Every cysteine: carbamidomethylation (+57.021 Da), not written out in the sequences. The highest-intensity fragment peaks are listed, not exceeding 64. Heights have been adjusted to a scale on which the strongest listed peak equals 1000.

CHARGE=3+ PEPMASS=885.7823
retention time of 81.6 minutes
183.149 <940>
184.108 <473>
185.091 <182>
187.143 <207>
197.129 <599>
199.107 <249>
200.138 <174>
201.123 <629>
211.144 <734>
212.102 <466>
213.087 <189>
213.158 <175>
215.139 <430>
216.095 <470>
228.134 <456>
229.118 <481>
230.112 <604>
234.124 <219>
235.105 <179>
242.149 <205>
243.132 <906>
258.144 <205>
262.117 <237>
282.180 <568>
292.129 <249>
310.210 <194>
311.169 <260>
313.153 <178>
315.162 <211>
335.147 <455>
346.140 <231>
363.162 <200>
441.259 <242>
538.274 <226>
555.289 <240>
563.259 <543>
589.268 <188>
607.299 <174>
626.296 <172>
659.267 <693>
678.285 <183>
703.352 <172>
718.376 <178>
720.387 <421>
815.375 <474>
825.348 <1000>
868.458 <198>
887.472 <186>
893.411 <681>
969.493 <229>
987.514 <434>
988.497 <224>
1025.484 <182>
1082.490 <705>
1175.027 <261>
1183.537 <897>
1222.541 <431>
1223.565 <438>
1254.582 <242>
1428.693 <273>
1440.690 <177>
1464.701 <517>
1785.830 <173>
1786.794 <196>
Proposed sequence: VPVLASYSSTWPLATGTVFDVECR, 90%
Modified residues: only the fixed ones
Formula: C120H183N29O37S
Matched intensity: 33%
Bond coverage: 10 of 23
Precursor neutral mass: 2654.325 Da
Order not fixed by the main ion series: V1-P2, V3-W11, P12-L13, T17-V18, V21-E22, C23-R24
Interpreted peaks: y(6) at 825.348, y(10) at 1183.537, y(9) at 1082.490, internal-ATG at 230.112, b(2) at 197.129, internal-PLA at 282.180, y(4) at 563.259, y(13) at 1464.701, internal-ATG-H2O at 212.102, y(2) at 335.147, b(10)-H2O at 987.514, y(11) at 1254.582, internal-GTV at 258.144, internal-PVL at 310.210, y(5) at 678.285, y(8) at 1025.484

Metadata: The sample analysed here came from Phaeodactylum tricornutum. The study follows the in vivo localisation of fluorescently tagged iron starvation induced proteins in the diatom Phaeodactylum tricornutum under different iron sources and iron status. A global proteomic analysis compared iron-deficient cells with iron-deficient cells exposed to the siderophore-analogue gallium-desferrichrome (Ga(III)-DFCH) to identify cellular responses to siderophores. Protein cleavage by trypsin. The mass spectrometer used for acquisition was Q Exactive Plus.